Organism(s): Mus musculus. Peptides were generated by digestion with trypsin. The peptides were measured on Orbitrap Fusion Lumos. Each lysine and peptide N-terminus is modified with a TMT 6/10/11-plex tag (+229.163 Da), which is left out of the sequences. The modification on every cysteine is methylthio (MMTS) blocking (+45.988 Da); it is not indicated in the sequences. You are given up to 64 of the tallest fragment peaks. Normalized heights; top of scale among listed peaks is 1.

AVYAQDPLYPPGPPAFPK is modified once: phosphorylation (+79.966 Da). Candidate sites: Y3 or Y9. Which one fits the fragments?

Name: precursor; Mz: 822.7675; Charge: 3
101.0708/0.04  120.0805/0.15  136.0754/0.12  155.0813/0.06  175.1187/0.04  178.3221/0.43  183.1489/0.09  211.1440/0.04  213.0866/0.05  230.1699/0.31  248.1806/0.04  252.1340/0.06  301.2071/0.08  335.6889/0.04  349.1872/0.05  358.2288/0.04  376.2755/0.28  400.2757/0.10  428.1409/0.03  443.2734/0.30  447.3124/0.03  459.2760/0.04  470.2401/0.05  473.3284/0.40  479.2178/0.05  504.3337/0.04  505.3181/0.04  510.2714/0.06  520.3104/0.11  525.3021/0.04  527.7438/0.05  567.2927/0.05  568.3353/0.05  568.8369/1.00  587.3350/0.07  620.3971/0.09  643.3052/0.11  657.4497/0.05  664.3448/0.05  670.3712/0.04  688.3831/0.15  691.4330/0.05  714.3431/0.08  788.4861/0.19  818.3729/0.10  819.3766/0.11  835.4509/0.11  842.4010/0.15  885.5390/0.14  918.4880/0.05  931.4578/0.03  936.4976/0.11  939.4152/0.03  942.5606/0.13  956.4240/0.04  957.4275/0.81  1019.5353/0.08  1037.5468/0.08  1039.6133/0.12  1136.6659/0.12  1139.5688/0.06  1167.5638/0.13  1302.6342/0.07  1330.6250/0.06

ion(s): b5 at 842.4010, b6 at 957.4275 and b8 at 1167.5638 | fits: Y3 | does not fit: Y9. It sits on Y3: AVY[+79.9663]AQDPLYPPGPPAFPK.

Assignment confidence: secure
Labelled peaks:
101.0708,immonium Q
120.0805,immonium F
136.0754,immonium Y
155.0813,int. PG
183.1489,int. PL-CO
211.1440,int. PL
213.0866,int. DP
230.1699,cleaved tag
252.1340,int. PPG
301.2071,b1
349.1872,int. PPGP
376.2755,y1
400.2757,b2
443.2734,y6^2
473.3284,y2
510.2714,int. PPAFP
520.3104,y8^2
567.2927,int. PGPPAF
568.8369,y9^2
620.3971,y3
643.3052,b3
691.4330,y4
714.3431,b4
788.4861,y5
842.4010,b5
885.5390,y6
939.4152,b6-H2O
942.5606,y7
957.4275,b6
1039.6133,y8
1136.6659,y9
1139.5688,a8
1167.5638,b8
1302.6342,a9
1330.6250,b9